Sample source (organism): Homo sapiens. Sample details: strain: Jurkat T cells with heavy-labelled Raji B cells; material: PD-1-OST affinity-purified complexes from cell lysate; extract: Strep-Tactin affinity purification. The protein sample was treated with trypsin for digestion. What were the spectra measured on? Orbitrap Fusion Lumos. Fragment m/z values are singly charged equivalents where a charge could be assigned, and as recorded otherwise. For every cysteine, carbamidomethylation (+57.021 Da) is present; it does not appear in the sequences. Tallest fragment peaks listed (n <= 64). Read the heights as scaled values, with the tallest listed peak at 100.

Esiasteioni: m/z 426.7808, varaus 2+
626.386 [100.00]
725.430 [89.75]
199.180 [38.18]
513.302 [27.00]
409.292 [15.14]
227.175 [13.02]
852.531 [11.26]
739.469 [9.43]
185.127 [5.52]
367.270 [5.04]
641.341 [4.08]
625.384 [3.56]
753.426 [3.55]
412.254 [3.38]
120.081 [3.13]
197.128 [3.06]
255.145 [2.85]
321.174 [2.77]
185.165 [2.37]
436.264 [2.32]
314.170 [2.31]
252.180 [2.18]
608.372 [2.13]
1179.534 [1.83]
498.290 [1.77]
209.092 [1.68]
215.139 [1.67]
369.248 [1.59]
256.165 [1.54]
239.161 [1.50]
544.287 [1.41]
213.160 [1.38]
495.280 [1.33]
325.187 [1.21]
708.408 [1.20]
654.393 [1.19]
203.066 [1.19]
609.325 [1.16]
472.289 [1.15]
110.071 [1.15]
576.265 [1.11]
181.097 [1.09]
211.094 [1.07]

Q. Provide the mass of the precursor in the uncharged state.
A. 851.547 Da, where the mass equals 2 times (m/z − 1.00728).

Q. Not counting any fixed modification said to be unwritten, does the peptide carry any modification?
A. Yes: a heavy SILAC label on R7.

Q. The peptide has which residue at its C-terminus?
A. R = arginine.

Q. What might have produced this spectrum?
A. {"LIITQVR(+10)": "very strong"}

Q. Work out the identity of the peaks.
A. 626.386 y5 | 199.180 a2 | 513.302 y4 | 227.175 b2 | 739.469 y6 | 185.127 y1 | 412.254 y3 | 197.128 internal IT-H2O | 608.372 y5-H2O | 215.139 internal IT

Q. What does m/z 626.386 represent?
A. That peak, m/z 626.386, is y5: the last 5 residues (ITQVR), charge 1+.

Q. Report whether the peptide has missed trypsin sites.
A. Missed cleavages: none.

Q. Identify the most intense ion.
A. m/z 626.386 is labelled y5, which refers to the last 5 residues (ITQVR), charge 1+.